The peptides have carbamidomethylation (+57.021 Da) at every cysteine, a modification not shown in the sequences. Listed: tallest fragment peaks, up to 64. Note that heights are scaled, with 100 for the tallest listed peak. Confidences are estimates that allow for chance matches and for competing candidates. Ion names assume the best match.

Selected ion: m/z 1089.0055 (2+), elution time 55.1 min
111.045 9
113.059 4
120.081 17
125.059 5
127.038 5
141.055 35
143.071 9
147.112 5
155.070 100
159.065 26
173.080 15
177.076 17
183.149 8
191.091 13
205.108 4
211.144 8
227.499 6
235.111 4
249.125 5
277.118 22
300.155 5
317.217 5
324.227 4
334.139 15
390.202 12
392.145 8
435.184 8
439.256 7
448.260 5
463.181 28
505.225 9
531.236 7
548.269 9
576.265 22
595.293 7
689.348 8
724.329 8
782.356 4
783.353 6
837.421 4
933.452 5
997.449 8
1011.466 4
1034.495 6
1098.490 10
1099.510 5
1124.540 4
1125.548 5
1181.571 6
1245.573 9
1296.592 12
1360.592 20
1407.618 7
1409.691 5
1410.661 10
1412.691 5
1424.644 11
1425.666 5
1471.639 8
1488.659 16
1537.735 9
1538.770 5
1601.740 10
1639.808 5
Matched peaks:
147.112: y1 +K
317.217: y3 +AV
448.260: y4 +M
595.293: y5 +M[Oxidation]
724.329: y6 +E
837.421: y7 +L
997.449: y8 +C
1098.490: y9 +T
1245.573: y10 +F
1360.592: y11 +D
1488.659: y12 +Q
1601.740: y13 +L
334.139: b3 +ADF
463.181: b4 +E
576.265: b5 +L
689.348: b6 +L
933.452: y8-CH4SO
1034.495: y9-CH4SO
1181.571: y10-CH4SO
1296.592: y11-CH4SO
1424.644: y12-CH4SO
1471.639: y12-NH3
1537.735: y13-CH4SO
435.184: a4
548.269: a5
390.202: int. FEL
392.145: int. DFE
505.225: int. DFEL
120.081: immonium F
Suggested sequence: ADFELLQDFTCLEM[Oxidation]MAVK (high) or ADFELLQDFTCLEMM[Oxidation]AVK (very low)
Same sequence; the site is what is uncertain.
Error: +3.4 ppm
Backbone bonds with an ion: 14 of 17
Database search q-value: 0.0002
Protein match: BPI fold containing family A, member 2C (BSP30C, Q0PH99)
Protein positions: 54-71
Taxon: Bos taurus
Precursor neutral mass: 2175.996 Da
Stretches of unproven order: A1-F3, A16-V17

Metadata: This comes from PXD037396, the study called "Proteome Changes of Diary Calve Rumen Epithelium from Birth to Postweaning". Sample: Bos taurus. Digestion of the proteins employed trypsin. Setup: Q Exactive HF, HCD.